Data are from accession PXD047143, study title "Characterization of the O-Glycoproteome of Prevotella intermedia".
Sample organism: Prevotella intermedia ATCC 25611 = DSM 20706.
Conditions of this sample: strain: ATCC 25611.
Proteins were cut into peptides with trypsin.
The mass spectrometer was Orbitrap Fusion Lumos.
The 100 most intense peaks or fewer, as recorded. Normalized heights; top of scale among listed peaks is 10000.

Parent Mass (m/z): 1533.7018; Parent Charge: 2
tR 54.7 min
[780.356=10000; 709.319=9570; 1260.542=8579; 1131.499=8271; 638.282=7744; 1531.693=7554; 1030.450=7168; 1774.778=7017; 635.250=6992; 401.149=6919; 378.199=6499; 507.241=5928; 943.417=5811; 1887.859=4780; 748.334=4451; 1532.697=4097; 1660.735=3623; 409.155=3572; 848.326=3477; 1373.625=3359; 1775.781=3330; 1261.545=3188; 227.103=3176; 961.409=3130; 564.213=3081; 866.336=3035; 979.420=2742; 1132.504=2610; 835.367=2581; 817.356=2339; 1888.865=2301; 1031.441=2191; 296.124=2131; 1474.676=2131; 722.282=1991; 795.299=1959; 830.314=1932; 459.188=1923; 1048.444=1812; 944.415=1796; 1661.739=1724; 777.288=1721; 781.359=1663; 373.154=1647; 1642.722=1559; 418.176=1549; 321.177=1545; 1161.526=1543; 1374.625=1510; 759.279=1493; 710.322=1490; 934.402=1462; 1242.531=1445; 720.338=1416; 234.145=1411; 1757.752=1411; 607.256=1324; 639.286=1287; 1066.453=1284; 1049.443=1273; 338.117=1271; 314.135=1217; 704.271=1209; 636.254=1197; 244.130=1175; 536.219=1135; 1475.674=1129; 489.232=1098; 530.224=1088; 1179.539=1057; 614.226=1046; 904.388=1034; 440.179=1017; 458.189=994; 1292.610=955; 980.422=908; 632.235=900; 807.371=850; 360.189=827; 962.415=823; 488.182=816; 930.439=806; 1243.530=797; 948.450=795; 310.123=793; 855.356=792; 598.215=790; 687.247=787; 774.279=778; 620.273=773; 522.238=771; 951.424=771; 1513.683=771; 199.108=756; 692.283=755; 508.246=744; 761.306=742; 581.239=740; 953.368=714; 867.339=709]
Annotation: 234.145 y2, 321.177 y3, 378.199 y4, 507.241 y5, 638.282 y6, 709.319 y7, 780.356 y8, 943.417 y9, 1030.450 y10, 1131.499 y11, 1260.542 y12, 1373.625 y13, 1474.676 y14, 1531.693 y15, 1660.735 y16, 1774.778 y17, 1887.859 y18, 458.189 b5, 632.235 b6, 795.299 b7, 866.336 b8, 979.420 b9, 1066.453 b10, 1179.539 b11, 1292.610 b12, 360.189 y4-H2O, 489.232 y5-H2O, 620.273 y6-H2O, 1242.531 y12-H2O, 1513.683 y15-H2O, 1642.722 y16-H2O, 1757.752 y17-NH3, 440.179 b5-H2O, 614.226 b6-H2O, 777.288 b7-H2O, 848.326 b8-H2O, 961.409 b9-H2O, 1048.444 b10-H2O, 1161.526 b11-H2O, 951.424 a9, 199.108 int. PE-CO, 227.103 int. PE, 296.124 int. SPE-H2O, 310.123 int. C[+71.0371]Y-CO, 314.135 int. SPE, 338.117 int. C[+71.0371]Y, 401.149 int. PEC[+71.0371], 409.155 int. C[+71.0371]YA, 488.182 int. SPEC[+71.0371], 522.238 int. C[+71.0371]YAI, 564.213 int. PEC[+71.0371]Y, 635.250 int. PEC[+71.0371]YA, 748.334 int. PEC[+71.0371]YAI, 508.246 y5 13C, 636.254 int. PEC[+71.0371]YA 13C, 639.286 y6 13C, 710.322 y7 13C, 781.359 y8 13C, 867.339 b8 13C, 944.415 y9 13C, 962.415 b9-H2O 13C, 980.422 b9 13C, 1049.443 b10-H2O 13C, 1132.504 y11 13C, 1243.530 y12-H2O 13C, 1261.545 y12 13C, 1374.625 y13 13C, 1475.674 y14 13C, 1532.697 y15 13C, 1661.739 y16 13C, 1775.781 y17 13C, 1888.865 y18 13C
Proposed sequence: GSSPEC[+71.0371]YAISLLNEGTIETSYAAMEGSSK
Assignment confidence: probable
Modified residues: propionamide on C6
Chemical formula: C129H204N32O50S2
Monoisotopic mass: 3065.3845 Da
Bonds covered: 23 of 28
Neutral mass: 3065.389 Da